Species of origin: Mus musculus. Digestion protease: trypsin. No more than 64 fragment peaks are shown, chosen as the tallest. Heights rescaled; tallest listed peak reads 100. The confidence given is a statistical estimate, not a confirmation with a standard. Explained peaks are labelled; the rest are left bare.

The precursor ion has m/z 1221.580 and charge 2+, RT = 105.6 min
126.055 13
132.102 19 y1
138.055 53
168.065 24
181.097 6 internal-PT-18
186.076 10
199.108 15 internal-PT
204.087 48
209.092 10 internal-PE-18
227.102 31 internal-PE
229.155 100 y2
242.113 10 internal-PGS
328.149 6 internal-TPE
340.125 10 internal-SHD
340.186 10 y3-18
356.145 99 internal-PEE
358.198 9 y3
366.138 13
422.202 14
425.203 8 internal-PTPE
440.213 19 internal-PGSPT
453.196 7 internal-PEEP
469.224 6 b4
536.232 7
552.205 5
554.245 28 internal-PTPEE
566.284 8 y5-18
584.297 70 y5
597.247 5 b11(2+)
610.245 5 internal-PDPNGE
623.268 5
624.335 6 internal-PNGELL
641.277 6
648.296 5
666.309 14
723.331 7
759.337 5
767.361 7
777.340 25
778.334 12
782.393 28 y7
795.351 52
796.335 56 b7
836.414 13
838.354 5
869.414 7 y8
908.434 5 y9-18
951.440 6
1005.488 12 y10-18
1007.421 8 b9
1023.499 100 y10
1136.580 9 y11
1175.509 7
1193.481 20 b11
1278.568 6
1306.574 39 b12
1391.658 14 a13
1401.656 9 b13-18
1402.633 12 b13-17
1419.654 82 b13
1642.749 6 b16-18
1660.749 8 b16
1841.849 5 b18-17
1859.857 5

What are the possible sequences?
MLSHDPDPNGELLPGSPTPEEPI, almost certain

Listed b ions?
b4, b7, b9, b11, b12, b13 and b16.

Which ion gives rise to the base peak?
mz=229.155; ion=y2; description=the last 2 residues (PI), charge 1+

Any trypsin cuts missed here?
Missed cleavages: none.

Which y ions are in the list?
y1, y2, y3, y5, y7, y8, y10 and y11.